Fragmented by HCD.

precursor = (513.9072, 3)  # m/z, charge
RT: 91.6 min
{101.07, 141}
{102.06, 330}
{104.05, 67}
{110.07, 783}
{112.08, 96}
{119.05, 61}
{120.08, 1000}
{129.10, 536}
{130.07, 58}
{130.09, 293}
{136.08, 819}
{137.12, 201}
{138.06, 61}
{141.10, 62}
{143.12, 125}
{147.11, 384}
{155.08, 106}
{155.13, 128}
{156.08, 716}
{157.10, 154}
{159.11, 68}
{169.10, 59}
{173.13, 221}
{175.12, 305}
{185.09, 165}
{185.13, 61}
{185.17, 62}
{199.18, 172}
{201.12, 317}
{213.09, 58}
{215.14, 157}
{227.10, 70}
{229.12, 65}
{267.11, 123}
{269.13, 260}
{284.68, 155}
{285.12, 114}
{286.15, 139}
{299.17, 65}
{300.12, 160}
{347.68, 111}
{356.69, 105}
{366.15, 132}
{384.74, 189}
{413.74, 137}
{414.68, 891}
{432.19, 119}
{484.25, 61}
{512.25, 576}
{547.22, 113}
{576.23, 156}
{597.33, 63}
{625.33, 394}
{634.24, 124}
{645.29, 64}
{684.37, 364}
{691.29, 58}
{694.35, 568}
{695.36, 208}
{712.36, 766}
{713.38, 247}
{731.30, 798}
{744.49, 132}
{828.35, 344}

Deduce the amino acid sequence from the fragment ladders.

Precursor neutral mass is 1538.700 Da (m/z 513.9072, charge state 3+).

y series, read from the C-terminus, starting from water plus a proton (19.018):
y1 156.08: +137.06 = H
y2 285.12: +129.04 = E
y3 432.19: +147.07 = F
y4 547.22: +115.03 = D
y5 634.24: +87.02 = S
y6 731.30: +97.06 = P
y7 828.35: +97.05 = P
Whole peptide (MH+) minus the last y ion: 711.36 = an unresolved gap

b series, read from the N-terminus, beginning at a proton (1.007):
b2 286.15: +285.14 = possibly E + R, or V + W
b4 512.25: +226.10 = possibly E + P
b5 625.33: +113.08 = L/I
b6 712.36: +87.03 = S

That gives <gap 285.14><gap 226.10>LSPPSDFEH; these steps do not settle the rest. I and L are not distinguished.

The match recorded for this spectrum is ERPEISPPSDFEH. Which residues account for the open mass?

285.14 Da is ER, whose residues add up to 285.144.
226.10 Da is PE, whose residues add up to 226.095.
Calculated mass 1538.700 Da; observed 1538.700 Da.

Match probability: 99%
What each peak is:
| m/z | ion |
|---|---|
| 102.06 | a1 |
| 110.07 | imm H |
| 120.08 | imm F |
| 156.08 | y1 |
| 157.10 | int. SP-CO |
| 173.13 | int. IS-CO |
| 185.09 | int. SP |
| 201.12 | int. IS |
| 227.10 | int. PE |
| 267.11 | y2-H2O |
| 269.13 | b2-NH3 |
| 285.12 | y2 |
| 286.15 | b2 |
| 300.12 | int. PSD |
| 347.68 | b6-H2O²⁺ |
| 356.69 | b6²⁺ |
| 366.15 | y6²⁺ |
| 414.68 | y7²⁺ |
| 432.19 | y3 |
| 484.25 | a4 |
| 512.25 | b4 |
| 547.22 | y4 |
| 576.23 | int. PSDFE |
| 597.33 | a5 |
| 625.33 | b5 |
| 634.24 | y5 |
| 684.37 | a6 |
| 694.35 | b6-H2O |
| 712.36 | b6 |
| 731.30 | y6 |
| 828.35 | y7 |